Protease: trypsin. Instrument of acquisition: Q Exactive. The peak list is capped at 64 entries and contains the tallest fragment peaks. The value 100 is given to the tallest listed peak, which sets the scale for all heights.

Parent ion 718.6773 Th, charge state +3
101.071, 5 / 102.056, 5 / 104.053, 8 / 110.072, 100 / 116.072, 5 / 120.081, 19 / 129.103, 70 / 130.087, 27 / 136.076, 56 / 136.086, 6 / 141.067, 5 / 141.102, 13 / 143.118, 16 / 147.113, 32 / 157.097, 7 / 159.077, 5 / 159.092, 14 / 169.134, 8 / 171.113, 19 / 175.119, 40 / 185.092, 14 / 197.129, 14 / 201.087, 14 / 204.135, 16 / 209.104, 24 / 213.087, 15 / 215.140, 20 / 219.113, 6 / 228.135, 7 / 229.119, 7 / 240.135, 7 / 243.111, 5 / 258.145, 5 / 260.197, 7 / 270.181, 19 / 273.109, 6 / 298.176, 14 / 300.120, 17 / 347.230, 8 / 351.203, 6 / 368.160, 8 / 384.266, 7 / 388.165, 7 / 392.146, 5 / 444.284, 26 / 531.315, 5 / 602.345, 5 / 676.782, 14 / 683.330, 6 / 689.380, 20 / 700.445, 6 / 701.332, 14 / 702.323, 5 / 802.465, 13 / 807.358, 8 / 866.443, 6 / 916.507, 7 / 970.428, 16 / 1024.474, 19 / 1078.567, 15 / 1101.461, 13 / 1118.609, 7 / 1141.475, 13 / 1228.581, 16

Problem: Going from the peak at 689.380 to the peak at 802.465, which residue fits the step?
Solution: The match is leucine or isoleucine (L/I): gap 113.085, residue mass 113.084.

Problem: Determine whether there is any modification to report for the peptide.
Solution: Modifications to report: none.

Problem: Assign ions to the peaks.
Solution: {"imm H": 110.072, "y1-H2O": 129.103, "imm Y": 136.076, "y1": 147.113, "y1-NH3": 130.087, "y4": 444.284, "internal AH": 209.104, "y7": 689.380, "b3": 300.120, "b9": 970.428, "internal PD": 213.087, "b12 2+": 676.782, "internal PSL": 298.176, "b2": 185.092, "y8": 802.465, "b10": 1101.461, "y3": 347.230, "imm M": 104.053, "b8": 807.358, "internal NL": 228.135, "y9": 916.507, "a2": 157.097, "y2": 260.197, "internal DL": 229.119, "internal SA-H2O": 141.067, "y5": 531.315, "internal SA": 159.077, "y6": 602.345}

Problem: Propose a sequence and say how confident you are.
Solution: SPDAHADLYMHNLSASPSLK
Confidence: 0.99
Lower-ranked matches: none

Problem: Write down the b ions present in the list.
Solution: b2, b3, b8, b9, b10 and b12.

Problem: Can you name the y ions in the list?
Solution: y1, y2, y3, y4, y5, y6, y7, y8 and y9.

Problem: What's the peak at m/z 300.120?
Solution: m/z 300.120, ion b3, the first 3 residues (SPD), charge 1+.